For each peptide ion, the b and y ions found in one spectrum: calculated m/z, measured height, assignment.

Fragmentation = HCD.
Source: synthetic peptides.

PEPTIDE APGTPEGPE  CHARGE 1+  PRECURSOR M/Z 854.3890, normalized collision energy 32
169.10 110 b2+
245.11 170 y2+
302.13 460 y3+
327.17 160 b4+
528.23 999 y5+
553.26 270 b6+
610.28 90 b7+
629.28 60 y6+
686.30 60 y7+
783.35 160 y8+

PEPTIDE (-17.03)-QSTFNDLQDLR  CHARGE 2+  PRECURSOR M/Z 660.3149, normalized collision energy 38
175.12 440 y1+
199.07 10 b2+
288.20 999 y2+
300.12 40 b3+
403.23 220 y3+
447.19 30 b4+
531.29 320 y4+
644.37 410 y5+
676.26 70 b6+
759.40 310 y6+
873.44 380 y7+
1020.51 50 y8+

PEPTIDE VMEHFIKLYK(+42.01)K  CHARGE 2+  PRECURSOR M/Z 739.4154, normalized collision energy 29
147.11 330 y1+
231.12 310 b2+
317.22 809 y2+
360.16 60 b3+
480.28 410 y3+
497.22 400 b4+
559.84 999 y8++
593.37 380 y4+
624.36 579 y9++
644.29 619 b5+
666.36 220 b10++
689.88 539 y10++
721.46 440 y5+
757.37 450 b6+
834.54 689 y6+
885.47 100 b7+
981.61 769 y7+
998.55 280 b8+
1118.67 200 y8+
1161.61 360 b9+
1247.71 220 y9+
1331.72 150 b10+

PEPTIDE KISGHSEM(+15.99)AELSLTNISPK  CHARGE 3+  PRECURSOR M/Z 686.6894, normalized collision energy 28
147.11 50 y1+
242.19 30 b2+
244.17 320 y2+
331.20 250 y3+
370.19 30 b7++
443.71 180 b8++
444.28 30 y4+
479.23 280 b9++
486.79 20 y9++
523.30 80 b5+
543.75 899 b10++
558.32 110 y5+
600.29 519 b11++
643.81 290 b12++
659.37 470 y6+
700.35 90 b13++
739.37 70 b7+
750.87 90 b14++
772.46 340 y7+
807.89 80 b15++
836.91 20 y15++
859.49 999 y8+
864.44 80 b16++
865.42 80 y16++
886.41 20 b8+
907.95 20 b17++
908.94 310 y17++
957.45 60 b9+
965.48 120 y18++
972.57 509 y9+
1086.49 140 b10+
1101.61 150 y10+
1172.65 90 y11+
1199.57 30 b11+

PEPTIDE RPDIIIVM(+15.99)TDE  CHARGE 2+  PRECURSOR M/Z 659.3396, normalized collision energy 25
148.06 150 y1+
254.16 50 b2+
263.09 350 y2+
354.72 70 b6++
364.14 480 y3+
369.19 40 b3+
404.26 190 b7++
477.78 460 b8++
482.27 110 b4+
511.17 450 y4+
528.30 170 b9++
585.81 290 b10++
595.36 470 b5+
610.24 260 y5+
708.44 869 b6+
723.32 110 y6+
807.51 999 b7+
954.54 709 b8+
1055.59 260 b9+
1170.62 110 b10+

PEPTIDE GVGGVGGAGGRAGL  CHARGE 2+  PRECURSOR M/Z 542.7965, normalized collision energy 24
132.10 10 y1+
157.10 130 b2+
189.12 20 y2+
214.12 110 b3+
260.16 30 y3+
271.14 340 b4+
358.20 40 y9++
370.21 519 b5+
407.73 60 y10++
413.22 10 b11++
416.26 20 y4+
427.23 100 b6+
436.24 70 y11++
448.74 40 b12++
464.75 430 y12++
473.28 70 y5+
477.25 40 b13++
484.25 30 b7+
514.29 20 y13++
530.30 340 y6+
555.29 60 b8+
601.34 110 y7+
612.31 10 b9+
658.36 240 y8+
715.38 999 y9+
814.45 80 y10+
825.43 20 b11+
871.47 30 y11+
928.50 130 y12+

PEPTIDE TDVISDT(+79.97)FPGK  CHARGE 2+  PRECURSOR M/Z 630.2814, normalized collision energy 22
147.11 50 y1+
204.13 50 y2+
217.08 390 b2+
301.19 270 y3+
316.15 849 b3+
429.23 220 b4+
448.26 40 y4+
472.71 60 y8++
516.27 80 b5+
522.24 120 y9++
744.30 130 y6+
831.33 999 y7+
944.41 789 y8+
1043.48 240 y9+